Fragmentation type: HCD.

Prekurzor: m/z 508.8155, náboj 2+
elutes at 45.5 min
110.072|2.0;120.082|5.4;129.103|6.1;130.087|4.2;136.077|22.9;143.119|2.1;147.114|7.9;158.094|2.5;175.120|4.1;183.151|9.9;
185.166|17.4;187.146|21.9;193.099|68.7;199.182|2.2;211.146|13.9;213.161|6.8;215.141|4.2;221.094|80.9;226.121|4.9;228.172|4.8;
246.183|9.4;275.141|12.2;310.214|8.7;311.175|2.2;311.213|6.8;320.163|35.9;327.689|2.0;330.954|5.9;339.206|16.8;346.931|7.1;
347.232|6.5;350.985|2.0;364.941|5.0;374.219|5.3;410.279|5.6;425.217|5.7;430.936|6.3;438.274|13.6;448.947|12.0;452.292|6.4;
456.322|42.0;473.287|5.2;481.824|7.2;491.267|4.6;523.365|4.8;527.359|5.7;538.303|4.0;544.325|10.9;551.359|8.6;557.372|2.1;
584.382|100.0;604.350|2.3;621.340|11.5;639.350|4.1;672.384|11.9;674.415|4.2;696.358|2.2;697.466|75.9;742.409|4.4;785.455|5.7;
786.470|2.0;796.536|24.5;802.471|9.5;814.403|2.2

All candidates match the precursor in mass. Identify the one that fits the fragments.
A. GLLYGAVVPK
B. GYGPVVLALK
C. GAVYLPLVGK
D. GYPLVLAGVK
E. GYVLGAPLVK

E, namely GYVLGAPLVK.

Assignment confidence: firm
Peak assignments: {"y1-H2O": 129.103, "y1-NH3": 130.087, "imm(Y)": 136.077, "y1": 147.114, "internal PL-CO": 183.151, "internal VL-CO": 185.166, "a2": 193.099, "internal PL": 211.146, "internal VL": 213.161, "b2": 221.094, "internal GAP": 226.121, "y2-H2O": 228.172, "y2": 246.183, "internal PLV": 310.214, "b3": 320.163, "internal LGAP": 339.206, "y4": 456.322, "y5": 527.359, "y6": 584.382, "y7": 697.466, "y8": 796.536}